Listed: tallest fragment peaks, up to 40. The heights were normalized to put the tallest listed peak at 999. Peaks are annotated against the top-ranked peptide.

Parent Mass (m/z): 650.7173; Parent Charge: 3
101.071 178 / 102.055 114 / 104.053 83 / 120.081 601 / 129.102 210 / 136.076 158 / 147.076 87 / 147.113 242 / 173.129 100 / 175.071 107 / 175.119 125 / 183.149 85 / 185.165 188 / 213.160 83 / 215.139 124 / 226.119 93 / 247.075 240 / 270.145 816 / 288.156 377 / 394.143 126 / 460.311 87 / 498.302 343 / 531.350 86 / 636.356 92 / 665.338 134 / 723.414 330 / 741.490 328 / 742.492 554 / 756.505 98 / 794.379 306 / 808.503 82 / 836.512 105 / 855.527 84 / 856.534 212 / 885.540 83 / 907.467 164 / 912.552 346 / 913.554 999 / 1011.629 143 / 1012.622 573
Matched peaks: y1 +K = 147.113, y7 = 756.505, y8 +E = 885.540, b4 = 498.302, b6 +PQ = 723.414, y1-H2O = 129.102, a1 = 102.055, immonium Q = 101.071
Possible peptides:
1) ERVIPQLTQEAINVIVK | 90%
Formula: C87H152N24O26
Monoisotopic mass: 1949.1310 Da
Error: -0.5 ppm
Explained intensity: 17%
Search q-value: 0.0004
Protein's organism: Saccharomyces cerevisiae
Measured neutral mass: 1949.130 Da

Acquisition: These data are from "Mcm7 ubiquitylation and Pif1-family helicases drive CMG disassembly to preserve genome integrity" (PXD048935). Sample organism: Saccharomyces cerevisiae. The sample: strain: W303 background; material: cell extract immunoprecipitate; time: mid S-phase; extract: IgG immunoprecipitation, gel lane cut into 40 slices. The peptides result from digestion with trypsin. Recorded on Orbitrap Exploris 480.